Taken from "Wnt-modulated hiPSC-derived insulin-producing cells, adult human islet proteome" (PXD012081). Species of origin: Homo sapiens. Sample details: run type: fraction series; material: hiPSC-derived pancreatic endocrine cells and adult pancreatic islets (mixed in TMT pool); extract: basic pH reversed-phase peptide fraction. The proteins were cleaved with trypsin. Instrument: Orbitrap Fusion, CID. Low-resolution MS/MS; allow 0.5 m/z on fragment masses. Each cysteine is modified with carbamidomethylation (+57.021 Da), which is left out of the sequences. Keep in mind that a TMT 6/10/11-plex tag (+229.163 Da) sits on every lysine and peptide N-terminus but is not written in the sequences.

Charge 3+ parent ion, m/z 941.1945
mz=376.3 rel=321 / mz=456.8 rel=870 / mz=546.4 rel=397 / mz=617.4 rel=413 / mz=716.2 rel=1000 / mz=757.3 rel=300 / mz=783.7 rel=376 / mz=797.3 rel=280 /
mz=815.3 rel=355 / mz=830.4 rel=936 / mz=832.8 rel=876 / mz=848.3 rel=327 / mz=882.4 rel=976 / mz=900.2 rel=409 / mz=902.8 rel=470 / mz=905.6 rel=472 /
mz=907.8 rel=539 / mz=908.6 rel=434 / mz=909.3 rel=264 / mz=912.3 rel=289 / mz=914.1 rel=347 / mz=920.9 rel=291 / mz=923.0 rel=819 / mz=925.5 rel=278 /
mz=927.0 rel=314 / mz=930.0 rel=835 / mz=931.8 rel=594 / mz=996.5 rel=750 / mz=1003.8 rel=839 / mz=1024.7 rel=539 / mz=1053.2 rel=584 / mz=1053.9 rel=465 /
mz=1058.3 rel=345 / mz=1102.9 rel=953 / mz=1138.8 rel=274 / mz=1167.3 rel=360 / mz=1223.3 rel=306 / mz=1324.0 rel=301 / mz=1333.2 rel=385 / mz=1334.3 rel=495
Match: SQGNVDNKEYAVNEVVAGIK [99%]
Modified residues: only the fixed ones | Calculated mass: 2820.5590 Da | Precursor mass error: +0.9 ppm | Explained intensity: 39% | Bond coverage: 8 of 19 | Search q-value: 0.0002 | Protein match: Mortality factor 4-like protein 2 (MORF4L2, Q15014) | Protein positions: 168-187 | Taxon: Homo sapiens | Neutral mass: 2820.562 Da | Residues the ladder does not order: S1-D6, N7-Y10, N13-V16
Peak annotations:
376.3,y1
546.4,y3
617.4,y4
996.5,y14++
830.4,b6
797.3,b10++
832.8,b11++
882.4,b12++
1102.9,b16++
1138.8,b17++
1167.3,b18++
716.2,b9++ or y5
1053.9,b15++ or y15++